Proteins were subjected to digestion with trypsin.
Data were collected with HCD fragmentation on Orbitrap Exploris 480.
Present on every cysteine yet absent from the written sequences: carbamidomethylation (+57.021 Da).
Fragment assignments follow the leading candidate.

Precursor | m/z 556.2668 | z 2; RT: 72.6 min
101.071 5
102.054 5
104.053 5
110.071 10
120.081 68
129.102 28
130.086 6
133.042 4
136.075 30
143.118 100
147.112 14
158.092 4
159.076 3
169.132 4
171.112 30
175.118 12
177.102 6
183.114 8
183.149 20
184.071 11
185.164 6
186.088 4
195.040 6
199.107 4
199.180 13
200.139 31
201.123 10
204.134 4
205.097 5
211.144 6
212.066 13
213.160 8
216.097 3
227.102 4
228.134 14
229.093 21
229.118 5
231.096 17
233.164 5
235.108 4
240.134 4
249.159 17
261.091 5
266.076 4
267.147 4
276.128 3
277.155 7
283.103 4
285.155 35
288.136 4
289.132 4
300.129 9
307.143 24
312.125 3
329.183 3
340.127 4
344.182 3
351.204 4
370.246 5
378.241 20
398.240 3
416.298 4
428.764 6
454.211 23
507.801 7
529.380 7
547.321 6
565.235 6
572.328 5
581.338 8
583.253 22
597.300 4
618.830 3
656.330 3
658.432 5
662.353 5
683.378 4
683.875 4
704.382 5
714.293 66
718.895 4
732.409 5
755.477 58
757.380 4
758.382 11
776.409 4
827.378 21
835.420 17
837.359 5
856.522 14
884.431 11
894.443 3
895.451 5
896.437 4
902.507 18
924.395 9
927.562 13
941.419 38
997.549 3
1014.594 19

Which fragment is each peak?
147.112,y1+ +K
307.143,y2+ +C
454.211,y3+ +F
583.253,y4+ +E
714.293,y5+ +M
827.378,y6+ +I
941.419,y7+ +N
171.112,b2+ +GI
285.155,b3+ +N
398.240,b4+ +I
129.102,y1-H2O+
130.086,y1-NH3+
289.132,y2-H2O+
924.395,y7-NH3+
267.147,b3-H2O+
143.118,a2+
370.246,a4+
200.139,int(IN-CO)
228.134,int(IN)
261.091,int(ME)
102.054,immonium E
104.053,immonium M
120.081,immonium F
133.042,immonium C(cam)

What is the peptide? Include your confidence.
GINIMEFCK (99%)
Looks chimeric with: NNAGFFSATPELLKR, charge 3, m/z 555.63; its peaks: y1+ 175.118, b2+ 229.093, b3+ 300.129, y3+ 416.298, y4+ 529.380, y6+ 755.477, y7+ 856.522, y8+ 927.562, y9+ 1014.594